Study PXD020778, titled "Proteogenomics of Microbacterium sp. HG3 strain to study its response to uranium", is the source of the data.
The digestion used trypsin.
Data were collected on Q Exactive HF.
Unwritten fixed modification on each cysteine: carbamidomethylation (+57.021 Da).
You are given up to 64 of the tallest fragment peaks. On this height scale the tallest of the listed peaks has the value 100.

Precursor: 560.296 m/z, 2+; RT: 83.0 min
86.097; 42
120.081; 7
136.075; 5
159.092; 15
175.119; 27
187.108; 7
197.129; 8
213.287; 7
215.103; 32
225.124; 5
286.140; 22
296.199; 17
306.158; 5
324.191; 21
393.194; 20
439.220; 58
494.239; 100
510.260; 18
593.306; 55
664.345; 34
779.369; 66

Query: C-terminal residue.
R, arginine.

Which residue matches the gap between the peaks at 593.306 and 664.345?
The spacing comes out at 71.039. That corresponds to alanine (A), residue mass 71.037.

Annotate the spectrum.
494.239  y(4)
779.369  y(7)
439.220  b(4)-NH3
593.306  y(5)
86.097  immonium L/I
664.345  y(6)
215.103  int. VD
175.119  y(1)
286.140  int. VDA
324.191  b(3)-NH3
393.194  y(3)
510.260  b(5)-NH3
187.108  int. VD-CO
306.158  y(2)
225.124  b(2)-NH3

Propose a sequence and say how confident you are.
QLVDAVTSMR, 0.99

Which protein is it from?
L-glutamate gamma-semialdehyde dehydrogenase (MLI01_22490, A0A4Y4BAM9, Microbacterium maritypicum), residues 778 to 787; it is shared, with other genes numbering 3.

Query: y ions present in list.
y1, y2, y3, y4, y5, y6 and y7.